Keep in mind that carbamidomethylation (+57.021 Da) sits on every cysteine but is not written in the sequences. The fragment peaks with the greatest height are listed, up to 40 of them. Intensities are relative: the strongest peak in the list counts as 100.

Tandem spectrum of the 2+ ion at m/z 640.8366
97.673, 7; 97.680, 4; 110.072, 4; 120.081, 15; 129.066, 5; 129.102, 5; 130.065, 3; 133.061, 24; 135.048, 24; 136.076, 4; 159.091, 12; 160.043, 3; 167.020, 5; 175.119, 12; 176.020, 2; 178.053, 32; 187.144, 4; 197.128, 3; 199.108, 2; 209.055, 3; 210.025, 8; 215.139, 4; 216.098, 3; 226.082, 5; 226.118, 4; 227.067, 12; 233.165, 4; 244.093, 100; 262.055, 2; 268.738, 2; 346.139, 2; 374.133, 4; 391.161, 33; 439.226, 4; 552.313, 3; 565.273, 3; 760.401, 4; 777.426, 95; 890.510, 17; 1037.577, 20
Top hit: DQFLPQLTYR
Confidence in the match: firm
PTMs: none
Intensity explained: 69%
Observed mass: 1279.659 Da
Order taken from the database: D1-Q2, P5-Q6, T8-Y9
What each peak is: 244.093: b2, 777.426: y6, 391.161: b3, 1037.577: y8, 890.510: y7, 120.081: imm(F), 227.067: b2-17, 175.119: y1, 226.082: b2-18, 760.401: y6-17, 136.076: imm(Y), 374.133: b3-17, 226.118: internal-PQ, 439.226: y3, 187.144: internal-LT-28, 215.139: internal-LT, 216.098: a2, 552.313: y4, 197.128: internal-LT-18

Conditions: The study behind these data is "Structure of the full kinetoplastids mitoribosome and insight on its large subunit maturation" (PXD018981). Species listed for the study: Leishmania tarentolae and Trypanosoma cruzi cruzi. enzyme=trypsin. Fragmentation by HCD; spectra measured on Q Exactive.